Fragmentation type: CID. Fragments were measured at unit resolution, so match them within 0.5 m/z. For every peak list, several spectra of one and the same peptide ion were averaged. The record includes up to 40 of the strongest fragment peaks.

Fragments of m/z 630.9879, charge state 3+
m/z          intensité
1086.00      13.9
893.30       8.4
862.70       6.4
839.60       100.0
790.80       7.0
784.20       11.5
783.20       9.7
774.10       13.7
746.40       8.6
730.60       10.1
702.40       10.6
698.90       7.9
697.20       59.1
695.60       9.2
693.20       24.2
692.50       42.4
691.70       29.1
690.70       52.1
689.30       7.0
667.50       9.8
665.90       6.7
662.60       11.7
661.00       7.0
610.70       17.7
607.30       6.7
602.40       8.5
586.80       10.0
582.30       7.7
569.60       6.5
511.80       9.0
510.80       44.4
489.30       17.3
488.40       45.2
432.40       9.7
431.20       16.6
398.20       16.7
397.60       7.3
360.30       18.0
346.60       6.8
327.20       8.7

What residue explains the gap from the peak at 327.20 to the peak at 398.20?
The distance between the peaks is 71.00, which fits the residue mass of alanine (A), 71.04.

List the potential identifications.
NVIAIGAGMSDGIGFGANAR (99%)

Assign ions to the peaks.
839.60 → y18++
690.70 → y15++
488.40 → y5
692.50 → y7
360.30 → y3
398.20 → b4
431.20 → y4
774.10 → y17-H2O++
662.60 → y14++
702.40 → b15++
783.20 → y17++
327.20 → b3
862.70 → y9